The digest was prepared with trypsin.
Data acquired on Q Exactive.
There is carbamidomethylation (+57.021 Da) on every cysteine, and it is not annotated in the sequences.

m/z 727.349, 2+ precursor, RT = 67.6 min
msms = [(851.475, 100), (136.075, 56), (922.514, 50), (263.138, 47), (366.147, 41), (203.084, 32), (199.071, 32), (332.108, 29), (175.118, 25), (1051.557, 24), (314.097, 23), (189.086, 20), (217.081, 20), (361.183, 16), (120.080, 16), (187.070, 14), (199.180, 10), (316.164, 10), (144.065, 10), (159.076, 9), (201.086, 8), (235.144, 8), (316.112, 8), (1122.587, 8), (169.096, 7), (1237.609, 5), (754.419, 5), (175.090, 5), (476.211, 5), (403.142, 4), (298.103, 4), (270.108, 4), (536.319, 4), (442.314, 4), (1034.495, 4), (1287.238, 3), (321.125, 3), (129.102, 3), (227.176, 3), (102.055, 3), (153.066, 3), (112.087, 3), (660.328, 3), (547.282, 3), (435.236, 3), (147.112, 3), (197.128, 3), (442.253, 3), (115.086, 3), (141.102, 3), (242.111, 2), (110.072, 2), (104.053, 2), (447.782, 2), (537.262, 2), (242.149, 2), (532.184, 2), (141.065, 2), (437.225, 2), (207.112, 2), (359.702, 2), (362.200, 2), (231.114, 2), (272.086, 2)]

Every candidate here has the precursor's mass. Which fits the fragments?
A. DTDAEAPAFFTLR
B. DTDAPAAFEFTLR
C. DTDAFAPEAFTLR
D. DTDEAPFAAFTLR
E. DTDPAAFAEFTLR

The answer is A, DTDAEAPAFFTLR. Matched b and y ions: 12 for A, 8 for B, 8 for C, 8 for D and 6 for E.

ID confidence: 0.99
Labelled peaks:
ion	m/z
imm E	102.055
imm R-17	112.087
imm F	120.080
int AP-28	141.102
int DA-28	159.076
int AP	169.096
y1	175.118
int DA	187.070
a2	189.086
b2-18	199.071
int AE	201.086
b2	217.081
int DAE-18	298.103
b3-18	314.097
int DAE	316.112
int PAF	316.164
b3	332.108
b4	403.142
b5	532.184
y4	536.319
y6	754.419
y7	851.475
y8	922.514
y9	1051.557
y10	1122.587
y11	1237.609